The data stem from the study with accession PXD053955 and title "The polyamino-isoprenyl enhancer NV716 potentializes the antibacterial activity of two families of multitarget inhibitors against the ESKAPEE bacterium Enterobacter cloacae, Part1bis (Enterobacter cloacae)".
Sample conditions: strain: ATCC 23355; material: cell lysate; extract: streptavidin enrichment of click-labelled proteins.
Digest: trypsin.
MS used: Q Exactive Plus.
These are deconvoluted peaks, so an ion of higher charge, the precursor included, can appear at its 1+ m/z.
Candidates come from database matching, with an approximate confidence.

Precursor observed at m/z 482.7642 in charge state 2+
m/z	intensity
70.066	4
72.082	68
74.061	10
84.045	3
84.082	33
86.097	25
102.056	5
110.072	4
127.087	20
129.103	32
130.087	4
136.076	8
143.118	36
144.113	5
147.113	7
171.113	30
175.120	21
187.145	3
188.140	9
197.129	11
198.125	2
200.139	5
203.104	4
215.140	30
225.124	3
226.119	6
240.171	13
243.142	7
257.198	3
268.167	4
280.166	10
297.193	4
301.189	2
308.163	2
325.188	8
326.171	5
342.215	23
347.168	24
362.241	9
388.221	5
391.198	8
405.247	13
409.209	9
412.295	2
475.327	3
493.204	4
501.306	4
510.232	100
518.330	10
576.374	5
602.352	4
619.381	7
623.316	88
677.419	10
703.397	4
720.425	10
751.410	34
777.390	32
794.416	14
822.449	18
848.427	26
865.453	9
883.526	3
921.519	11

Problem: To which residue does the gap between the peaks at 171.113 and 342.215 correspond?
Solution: The gap is 171.102, which matches lysine (K) with carbamylation, residue mass 171.101.

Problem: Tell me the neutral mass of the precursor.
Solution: By the relation M = (m/z − 1.00728) × 2, M is 963.514 Da.

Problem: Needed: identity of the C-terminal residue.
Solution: R, that is, arginine.

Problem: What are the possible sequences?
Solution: VAK(+43.01)IYGDR
Confidence: 0.90
Other candidates: none

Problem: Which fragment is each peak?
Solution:
- y4, 510.232
- y5, 623.316
- immonium V, 72.082
- a2, 143.118
- y6-NH3, 777.390
- b2, 171.113
- y7-NH3, 848.427
- immonium L/I, 86.097
- y3, 347.168
- b3, 342.215
- y1, 175.120
- y6, 794.416
- y7, 865.453
- b3-NH3, 325.188
- immonium Y, 136.076
- y4-NH3, 493.204

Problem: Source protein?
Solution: 2-oxoglutarate dehydrogenase E1 component (sucA, A0ABD0BRS9), residues 576 to 583.

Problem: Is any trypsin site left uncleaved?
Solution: No, none.